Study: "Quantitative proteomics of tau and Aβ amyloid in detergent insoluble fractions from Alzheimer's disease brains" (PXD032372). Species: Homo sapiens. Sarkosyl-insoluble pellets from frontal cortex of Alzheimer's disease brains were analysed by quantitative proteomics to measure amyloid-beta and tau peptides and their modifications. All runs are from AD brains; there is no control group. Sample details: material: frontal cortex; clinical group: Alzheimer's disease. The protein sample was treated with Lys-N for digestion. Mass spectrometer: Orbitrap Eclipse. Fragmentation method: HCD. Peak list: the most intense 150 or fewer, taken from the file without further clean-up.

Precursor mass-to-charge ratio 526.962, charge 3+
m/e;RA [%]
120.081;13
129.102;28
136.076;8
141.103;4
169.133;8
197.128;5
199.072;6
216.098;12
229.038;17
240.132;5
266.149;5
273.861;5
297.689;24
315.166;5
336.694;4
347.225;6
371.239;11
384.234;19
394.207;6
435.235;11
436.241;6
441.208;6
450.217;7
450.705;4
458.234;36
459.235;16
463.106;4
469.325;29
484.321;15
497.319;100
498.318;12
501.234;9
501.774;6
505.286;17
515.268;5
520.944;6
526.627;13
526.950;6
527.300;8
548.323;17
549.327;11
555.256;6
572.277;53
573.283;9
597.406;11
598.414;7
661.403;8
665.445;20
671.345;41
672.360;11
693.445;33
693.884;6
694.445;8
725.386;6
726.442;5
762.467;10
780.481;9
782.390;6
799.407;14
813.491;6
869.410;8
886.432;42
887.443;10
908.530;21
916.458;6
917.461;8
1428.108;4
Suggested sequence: RLNIPVSQVNPRDA
Assignment confidence: 0.99
Formula: C67H115N23O21; Calculated mass: 1577.8638 Da; Backbone bonds with an ion: 8 of 13; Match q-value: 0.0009; Peptide ends: one end was not made by the enzyme; Residues whose order the peaks leave open: R1-N3, P11-A14
Annotated peaks: 169.133: int PV-CO | 197.128: int PV | 216.098: int SQ | 297.689: b5++ | 315.166: int VSQ | 347.225: b6++ | 384.234: b3 | 441.208: y4-NH3 | 458.234: y4 | 459.235: y4 isotope | 469.325: a4 | 497.319: b4 | 498.318: b4 isotope | 555.256: y5-NH3 | 572.277: y5 | 573.283: y5 isotope | 665.445: a6 | 671.345: y6 | 693.445: b6 | 694.445: b6 isotope | 762.467: b7-H2O | 780.481: b7 | 799.407: y7 | 869.410: y8-NH3 | 886.432: y8 | 887.443: y8 isotope | 908.530: b8